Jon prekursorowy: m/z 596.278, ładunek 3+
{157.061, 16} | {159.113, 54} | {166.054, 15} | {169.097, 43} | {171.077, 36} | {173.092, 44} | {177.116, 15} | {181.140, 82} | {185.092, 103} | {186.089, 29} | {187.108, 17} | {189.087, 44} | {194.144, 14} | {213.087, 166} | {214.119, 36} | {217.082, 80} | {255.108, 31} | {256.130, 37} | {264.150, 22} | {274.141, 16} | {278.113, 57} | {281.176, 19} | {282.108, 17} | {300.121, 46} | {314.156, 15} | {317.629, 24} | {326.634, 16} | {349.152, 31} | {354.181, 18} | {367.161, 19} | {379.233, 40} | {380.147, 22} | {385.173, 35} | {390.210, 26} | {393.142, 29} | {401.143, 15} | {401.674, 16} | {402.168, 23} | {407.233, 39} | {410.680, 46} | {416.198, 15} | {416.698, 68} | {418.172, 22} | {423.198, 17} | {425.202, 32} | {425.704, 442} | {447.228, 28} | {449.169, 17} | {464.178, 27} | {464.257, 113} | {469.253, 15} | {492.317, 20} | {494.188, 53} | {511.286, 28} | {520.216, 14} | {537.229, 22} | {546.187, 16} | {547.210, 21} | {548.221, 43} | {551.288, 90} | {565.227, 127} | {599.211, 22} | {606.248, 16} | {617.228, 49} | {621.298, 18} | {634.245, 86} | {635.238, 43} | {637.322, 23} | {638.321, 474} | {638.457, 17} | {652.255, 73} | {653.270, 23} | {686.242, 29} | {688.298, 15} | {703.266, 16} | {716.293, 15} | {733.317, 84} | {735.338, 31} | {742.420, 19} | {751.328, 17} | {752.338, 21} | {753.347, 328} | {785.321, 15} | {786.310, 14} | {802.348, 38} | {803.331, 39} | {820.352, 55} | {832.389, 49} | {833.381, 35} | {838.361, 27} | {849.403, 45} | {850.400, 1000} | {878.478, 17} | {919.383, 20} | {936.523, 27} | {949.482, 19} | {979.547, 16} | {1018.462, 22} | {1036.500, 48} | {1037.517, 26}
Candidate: TDYNASVSVPDSSGPER[Label:13C(6)], very high, 99%
Chemical formula: C67[13C]6H113N21O31
Intensity explained: 77%
Bond coverage: 14 of 16
Protein: Heterogeneous nuclear ribonucleoprotein K (HNRNPK, P61978)
Protein positions: 70-86
Ion assignments: y1 = 181.140, y3 = 407.233, y4 = 464.257, y5 = 551.288, y6 = 638.321, y7 = 753.347, y8 = 850.400, y8^2+ = 425.704, y9 = 949.482, y10 = 1036.500, b2 = 217.082, b3 = 380.147, b4 = 494.188, b5 = 565.227, b6 = 652.255, b7 = 751.328, b8 = 838.361, y3-NH3 = 390.210, y4-NH3 = 447.228, y6-NH3 = 621.298, y7-H2O = 735.338, y8-H2O = 832.389, y8-NH3 = 833.381, y8-H2O^2+ = 416.698, b5-H2O = 547.210, b6-H2O = 634.245, b6-NH3 = 635.238, b7-H2O = 733.317, b8-H2O = 820.352, a2 = 189.087, a5 = 537.229, internal SV-CO = 159.113, internal SV-H2O = 169.097, internal PD-CO = 185.092, internal NA = 186.089, internal SV = 187.108, internal PD = 213.087, internal SVS-H2O = 256.130, internal SVS = 274.141, internal YN = 278.113, internal PDS-H2O = 282.108, internal PDS = 300.121, internal YNA = 349.152, internal DYN = 393.142, internal DYNA = 464.178

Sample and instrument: Species of origin: Homo sapiens. Experimental condition: strain: HAP1; material: cells; dose: 5 µM; time: 4 hours; extract: diGly (ubiquitin remnant) peptide enrichment. Protease for the digest: trypsin. Precursors were fragmented using HCD; instrument: Q Exactive Plus.